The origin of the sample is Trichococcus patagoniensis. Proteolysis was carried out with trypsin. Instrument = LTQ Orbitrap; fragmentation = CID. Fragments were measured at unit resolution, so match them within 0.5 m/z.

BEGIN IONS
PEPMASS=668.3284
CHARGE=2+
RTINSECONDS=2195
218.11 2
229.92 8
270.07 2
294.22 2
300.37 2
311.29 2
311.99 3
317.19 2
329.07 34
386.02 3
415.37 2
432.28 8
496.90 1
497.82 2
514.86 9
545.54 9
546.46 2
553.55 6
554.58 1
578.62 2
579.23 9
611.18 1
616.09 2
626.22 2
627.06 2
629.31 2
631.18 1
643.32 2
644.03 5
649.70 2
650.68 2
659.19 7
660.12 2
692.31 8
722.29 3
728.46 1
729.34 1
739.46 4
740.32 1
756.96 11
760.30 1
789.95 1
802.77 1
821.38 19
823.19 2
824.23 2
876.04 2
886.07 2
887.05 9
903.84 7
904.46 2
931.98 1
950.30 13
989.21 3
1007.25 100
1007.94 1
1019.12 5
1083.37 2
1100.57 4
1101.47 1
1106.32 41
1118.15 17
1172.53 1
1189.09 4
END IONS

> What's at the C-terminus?
That is lysine (K).

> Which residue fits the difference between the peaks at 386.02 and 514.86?
The distance between the peaks is 128.84, which fits the residue mass of glutamate (E), 129.04.

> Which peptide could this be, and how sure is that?
NDVGEELFDVAK (prob. 0.99)

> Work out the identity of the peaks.
218.11 = y2, 432.28 = y4, 579.23 = y5, 692.31 = y6, 821.38 = y7, 950.30 = y8, 1007.25 = y9, 1106.32 = y10, 553.55 = y10^2, 229.92 = b2, 329.07 = b3, 386.02 = b4, 514.86 = b5, 644.03 = b6, 756.96 = b7, 904.46 = b8, 1019.12 = b9, 1118.15 = b10, 989.21 = y9-H2O, 311.99 = b3-NH3, 886.07 = b8-H2O, 887.05 = b8-NH3, 659.19 = parent-H2O^2

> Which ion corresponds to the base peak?
The ion at m/z 1007.25 is y9, corresponding to the last 9 residues (GEELFDVAK), charge 1+.

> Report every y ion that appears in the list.
y2, y4, y5, y6, y7, y8, y9 and y10.

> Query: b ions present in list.
b2, b3, b4, b5, b6, b7, b8, b9 and b10.

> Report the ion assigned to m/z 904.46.
The ion b8 gives the peak at m/z 904.46; it corresponds to the first 8 residues (NDVGEELF), charge 1+.